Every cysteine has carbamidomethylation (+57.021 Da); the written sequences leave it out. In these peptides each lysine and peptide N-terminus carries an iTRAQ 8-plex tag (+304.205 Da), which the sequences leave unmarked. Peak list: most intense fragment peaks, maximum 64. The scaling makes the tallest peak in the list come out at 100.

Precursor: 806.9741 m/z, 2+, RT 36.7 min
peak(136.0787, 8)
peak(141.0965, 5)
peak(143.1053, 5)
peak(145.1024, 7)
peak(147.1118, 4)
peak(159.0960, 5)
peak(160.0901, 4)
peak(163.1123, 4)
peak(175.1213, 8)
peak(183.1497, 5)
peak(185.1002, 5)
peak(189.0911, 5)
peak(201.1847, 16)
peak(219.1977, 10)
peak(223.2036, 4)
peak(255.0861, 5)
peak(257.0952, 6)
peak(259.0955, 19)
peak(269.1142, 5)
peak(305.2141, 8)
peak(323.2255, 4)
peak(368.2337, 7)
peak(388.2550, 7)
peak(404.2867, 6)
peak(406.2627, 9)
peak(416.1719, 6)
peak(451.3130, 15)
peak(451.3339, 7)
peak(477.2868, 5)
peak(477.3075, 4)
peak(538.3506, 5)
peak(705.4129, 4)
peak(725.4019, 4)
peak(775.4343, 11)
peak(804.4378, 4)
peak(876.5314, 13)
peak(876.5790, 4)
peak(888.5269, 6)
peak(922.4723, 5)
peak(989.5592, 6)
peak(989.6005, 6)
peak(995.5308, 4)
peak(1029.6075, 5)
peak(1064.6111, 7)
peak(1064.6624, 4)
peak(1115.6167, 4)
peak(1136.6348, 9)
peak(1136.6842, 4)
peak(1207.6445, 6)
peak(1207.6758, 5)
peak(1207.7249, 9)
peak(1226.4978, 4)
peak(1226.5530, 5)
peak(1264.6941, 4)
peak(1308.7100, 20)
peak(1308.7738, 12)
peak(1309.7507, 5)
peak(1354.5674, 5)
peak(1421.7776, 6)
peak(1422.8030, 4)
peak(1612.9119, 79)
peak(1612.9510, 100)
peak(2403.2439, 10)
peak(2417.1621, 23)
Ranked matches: {"TAFTIGYGLPLR": "90%"}
PTMs: only the fixed ones; Elemental formula: C69[13C]7H121N18[15N]O19; Theoretical neutral mass: 1611.9291 Da; Explained intensity: 12%; Bonds covered: 7 of 11; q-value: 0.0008
Ions assigned: 175.12 (y1), 368.23 (y3-NH3), 406.26 (b1), 477.29 (b2), 725.40 (b4), 775.43 (y7), 888.53 (y8), 989.56 (y9), 1115.62 (b8), 1136.63 (y10), 1207.68 (y11)

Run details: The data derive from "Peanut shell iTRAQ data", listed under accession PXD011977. Sample organism: Arachis hypogaea. Sample details: run type: fraction series; material: shell; extract: high-pH reversed-phase peptide fraction; itraq channels: mixed treatment conditions. Enzymatic digestion was performed using trypsin. MS instrument: TripleTOF 5600.